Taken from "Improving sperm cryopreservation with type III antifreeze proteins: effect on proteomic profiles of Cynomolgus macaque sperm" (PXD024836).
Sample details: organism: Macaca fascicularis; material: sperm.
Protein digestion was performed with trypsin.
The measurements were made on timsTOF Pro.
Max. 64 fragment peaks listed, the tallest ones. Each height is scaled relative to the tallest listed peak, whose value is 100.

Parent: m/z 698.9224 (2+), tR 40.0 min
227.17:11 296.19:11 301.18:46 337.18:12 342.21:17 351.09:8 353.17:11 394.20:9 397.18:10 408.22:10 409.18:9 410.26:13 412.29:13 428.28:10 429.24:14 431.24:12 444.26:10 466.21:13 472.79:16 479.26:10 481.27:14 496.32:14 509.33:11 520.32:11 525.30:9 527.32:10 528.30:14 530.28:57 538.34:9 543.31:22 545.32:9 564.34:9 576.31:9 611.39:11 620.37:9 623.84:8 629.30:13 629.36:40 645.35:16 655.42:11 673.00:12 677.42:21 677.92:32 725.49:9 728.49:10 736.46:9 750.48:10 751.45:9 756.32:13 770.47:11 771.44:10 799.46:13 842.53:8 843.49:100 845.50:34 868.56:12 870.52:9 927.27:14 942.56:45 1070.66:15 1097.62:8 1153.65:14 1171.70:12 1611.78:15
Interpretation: VLGK(carb)ITLVSAAPGK, 0.40
Annotation: {"301.18": "y3", "530.28": "y6", "564.34": "y11(2+)", "629.36": "y7", "655.42": "b6", "750.48": "b7-18", "751.45": "b7-17", "843.49": "y9"}